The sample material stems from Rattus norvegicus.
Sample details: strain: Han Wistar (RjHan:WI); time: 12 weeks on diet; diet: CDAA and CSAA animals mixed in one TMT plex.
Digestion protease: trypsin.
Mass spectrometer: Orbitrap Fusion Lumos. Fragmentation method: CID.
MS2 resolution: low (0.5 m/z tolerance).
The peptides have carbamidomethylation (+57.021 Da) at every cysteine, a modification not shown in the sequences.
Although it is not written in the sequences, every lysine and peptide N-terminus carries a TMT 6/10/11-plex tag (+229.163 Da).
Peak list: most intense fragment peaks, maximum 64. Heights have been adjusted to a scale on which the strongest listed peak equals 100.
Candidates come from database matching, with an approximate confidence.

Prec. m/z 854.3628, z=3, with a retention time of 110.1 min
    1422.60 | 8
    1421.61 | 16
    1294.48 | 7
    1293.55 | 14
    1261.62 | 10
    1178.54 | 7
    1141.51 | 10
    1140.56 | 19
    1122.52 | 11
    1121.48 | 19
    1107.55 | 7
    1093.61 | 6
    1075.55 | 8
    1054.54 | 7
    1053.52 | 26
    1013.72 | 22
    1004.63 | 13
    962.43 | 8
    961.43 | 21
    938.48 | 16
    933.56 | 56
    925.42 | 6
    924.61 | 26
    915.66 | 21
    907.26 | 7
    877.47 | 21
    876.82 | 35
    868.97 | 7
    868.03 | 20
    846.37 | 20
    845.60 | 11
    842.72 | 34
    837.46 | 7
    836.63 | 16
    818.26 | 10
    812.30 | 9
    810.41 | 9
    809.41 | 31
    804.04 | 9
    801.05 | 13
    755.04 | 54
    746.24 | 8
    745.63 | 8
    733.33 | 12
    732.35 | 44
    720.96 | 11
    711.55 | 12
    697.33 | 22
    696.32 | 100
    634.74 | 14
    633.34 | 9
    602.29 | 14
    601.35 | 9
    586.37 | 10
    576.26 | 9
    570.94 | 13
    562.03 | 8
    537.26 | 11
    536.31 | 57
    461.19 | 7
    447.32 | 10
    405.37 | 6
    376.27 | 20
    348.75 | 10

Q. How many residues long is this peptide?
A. 18 amino acid residues.

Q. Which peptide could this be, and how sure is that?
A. ACDGVNDCGDQSDELCCK (0.99)

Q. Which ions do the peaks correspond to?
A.
y(3)^2	348.75
y(1)	376.27
y(4)^2	405.37
b(2)	461.19
y(2)	536.31
y(2) iso1	537.26
y(7)^2	570.94
b(3)	576.26
b(4)	633.34
y(3)	696.32
y(3) iso1	697.33
b(11)^2	711.55
y(10)^2	720.96
b(5)	732.35
b(5) iso1	733.33
b(12)^2	755.04
y(11)^2	801.05
y(4)	809.41
y(4) iso1	810.41
b(13)^2	812.30
b(6)	846.37
b(14)-H2O^2	868.03
b(14)^2	876.82
y(13)^2	915.66
b(15)-H2O^2	924.61
b(15)^2	933.56
y(5)	938.48
b(7)	961.43
b(7) iso1	962.43
b(16)-H2O^2	1004.63
b(16)^2	1013.72
y(6)	1053.52
y(6) iso1	1054.54
b(8)	1121.48
y(7)	1140.56
y(7) iso1	1141.51
b(9)	1178.54
b(10)	1293.55
b(10) iso1	1294.48
b(11)	1421.61
b(11) iso1	1422.60

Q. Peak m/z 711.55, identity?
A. m/z 711.55: b(11)^2, the first 11 residues (ACDGVNDCGDQ), charge 2+.

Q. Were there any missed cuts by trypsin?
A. No.

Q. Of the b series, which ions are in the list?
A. b2, b3, b4, b5, b6, b7, b8, b9, b10, b11, b12, b13, b14, b15 and b16.

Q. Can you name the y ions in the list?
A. y1, y2, y3, y4, y5, y6, y7, y10, y11 and y13.